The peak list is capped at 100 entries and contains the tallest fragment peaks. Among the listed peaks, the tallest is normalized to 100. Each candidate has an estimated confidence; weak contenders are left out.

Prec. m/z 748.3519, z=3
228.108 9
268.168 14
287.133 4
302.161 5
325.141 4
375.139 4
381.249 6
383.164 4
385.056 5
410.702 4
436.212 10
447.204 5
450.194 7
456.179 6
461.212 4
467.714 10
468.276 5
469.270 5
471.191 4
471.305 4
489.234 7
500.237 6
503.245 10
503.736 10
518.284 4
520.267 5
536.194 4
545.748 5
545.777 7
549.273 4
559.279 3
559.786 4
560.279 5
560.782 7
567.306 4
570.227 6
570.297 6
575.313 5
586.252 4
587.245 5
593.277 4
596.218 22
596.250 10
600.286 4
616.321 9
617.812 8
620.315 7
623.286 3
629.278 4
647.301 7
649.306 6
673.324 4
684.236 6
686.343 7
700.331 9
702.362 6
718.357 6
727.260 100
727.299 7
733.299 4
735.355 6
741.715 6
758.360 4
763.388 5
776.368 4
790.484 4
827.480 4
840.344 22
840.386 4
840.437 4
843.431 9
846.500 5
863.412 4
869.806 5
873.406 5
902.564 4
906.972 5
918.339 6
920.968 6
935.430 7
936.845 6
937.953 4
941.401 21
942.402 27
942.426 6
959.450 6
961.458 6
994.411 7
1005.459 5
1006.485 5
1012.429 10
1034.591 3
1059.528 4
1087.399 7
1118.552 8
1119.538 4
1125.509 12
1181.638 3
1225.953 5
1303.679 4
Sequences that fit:
1) TQGNVFATDAILATLMC(+57.02)C(+57.02)TR (firm)
Modified residues: carbamidomethylation on C17 and carbamidomethylation on C18 | Calculated monoisotopic mass: 2242.0544 Da | Precursor mass error: -9.2 ppm | Backbone bonds with an ion: 11 of 19 | Residues the ladder does not order: T1-G3, N4-V5, T8-A10, C17-R20
Peak identities: 287.133: b3, 383.164: b4-H2O, 471.191: y7²⁺, 500.237: b5, 596.218: y4, 647.301: b6, 700.331: b7-H2O, 718.357: b7, 727.260: y5, 840.344: y6, 863.412: y15-H2O²⁺, 941.401: y7, 994.411: y8-H2O, 1005.459: b10, 1012.429: y8, 1118.552: b11, 1125.509: y9

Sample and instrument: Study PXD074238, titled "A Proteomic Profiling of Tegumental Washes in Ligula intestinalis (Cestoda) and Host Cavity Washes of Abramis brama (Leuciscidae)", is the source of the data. Digestion was done with trypsin. Instrument: timsTOF Pro.